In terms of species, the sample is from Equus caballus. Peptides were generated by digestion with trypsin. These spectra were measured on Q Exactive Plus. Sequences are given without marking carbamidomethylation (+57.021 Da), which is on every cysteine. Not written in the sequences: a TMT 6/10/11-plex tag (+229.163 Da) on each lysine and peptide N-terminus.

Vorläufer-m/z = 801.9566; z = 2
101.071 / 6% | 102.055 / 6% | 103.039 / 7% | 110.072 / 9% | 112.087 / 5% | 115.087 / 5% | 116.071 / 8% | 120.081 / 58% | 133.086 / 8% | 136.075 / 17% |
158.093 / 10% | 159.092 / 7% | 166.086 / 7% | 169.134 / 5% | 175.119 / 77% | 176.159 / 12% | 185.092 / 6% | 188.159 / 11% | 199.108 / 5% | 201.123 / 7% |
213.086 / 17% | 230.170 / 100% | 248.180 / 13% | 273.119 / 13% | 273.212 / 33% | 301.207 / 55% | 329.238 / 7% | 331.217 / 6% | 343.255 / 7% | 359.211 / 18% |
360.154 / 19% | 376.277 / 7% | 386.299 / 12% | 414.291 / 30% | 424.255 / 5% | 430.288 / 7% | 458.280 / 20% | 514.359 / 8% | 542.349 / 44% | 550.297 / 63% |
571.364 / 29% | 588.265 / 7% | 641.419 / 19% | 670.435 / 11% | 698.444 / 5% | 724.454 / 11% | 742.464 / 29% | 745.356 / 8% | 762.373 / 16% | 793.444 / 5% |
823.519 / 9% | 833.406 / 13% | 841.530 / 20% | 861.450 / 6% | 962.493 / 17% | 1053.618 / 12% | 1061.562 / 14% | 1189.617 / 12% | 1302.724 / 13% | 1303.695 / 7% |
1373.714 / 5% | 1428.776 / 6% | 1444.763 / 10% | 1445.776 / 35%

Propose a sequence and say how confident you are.
ALQVTVPDFLDR
Match probability: 99%

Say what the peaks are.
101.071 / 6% Imm-Q | 102.055 / 6% unknown | 103.039 / 7% unknown | 110.072 / 9% unknown | 112.087 / 5% Imm-R-NH3 | 115.087 / 5% unknown | 116.071 / 8% unknown | 120.081 / 58% Imm-F | 133.086 / 8% unknown | 136.075 / 17% unknown |
158.093 / 10% y1-NH3 | 159.092 / 7% unknown | 166.086 / 7% unknown | 169.134 / 5% unknown | 175.119 / 77% y1 | 176.159 / 12% unknown | 185.092 / 6% int(PD-CO) | 188.159 / 11% unknown | 199.108 / 5% unknown | 201.123 / 7% int(VT) |
213.086 / 17% int(PD) | 230.170 / 100% cleaved tag | 248.180 / 13% unknown | 273.119 / 13% y2-NH3 | 273.212 / 33% a1 | 301.207 / 55% b1 | 329.238 / 7% unknown | 331.217 / 6% unknown | 343.255 / 7% unknown | 359.211 / 18% unknown |
360.154 / 19% int(PDF) | 376.277 / 7% unknown | 386.299 / 12% a2 | 414.291 / 30% b2 | 424.255 / 5% unknown | 430.288 / 7% unknown | 458.280 / 20% unknown | 514.359 / 8% a3 | 542.349 / 44% b3 | 550.297 / 63% y4 |
571.364 / 29% unknown | 588.265 / 7% int(PDFLD) | 641.419 / 19% b4 | 670.435 / 11% unknown | 698.444 / 5% unknown | 724.454 / 11% b5-H2O | 742.464 / 29% b5 | 745.356 / 8% y6-NH3 | 762.373 / 16% y6 | 793.444 / 5% precursor-NH3++ |
823.519 / 9% b6-H2O | 833.406 / 13% unknown | 841.530 / 20% b6 | 861.450 / 6% y7 | 962.493 / 17% y8 | 1053.618 / 12% b8 | 1061.562 / 14% y9 | 1189.617 / 12% y10 | 1302.724 / 13% unknown | 1303.695 / 7% unknown |
1373.714 / 5% unknown | 1428.776 / 6% b11 | 1444.763 / 10% unknown | 1445.776 / 35% unknown

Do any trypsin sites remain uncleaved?
Count: 0.

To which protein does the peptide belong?
BPI fold containing family B member 2 (BPIFB2, F6UW76), residues 48 to 59.

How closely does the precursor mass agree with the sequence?
Calculated m/z: 801.9563; error: +0.4 ppm.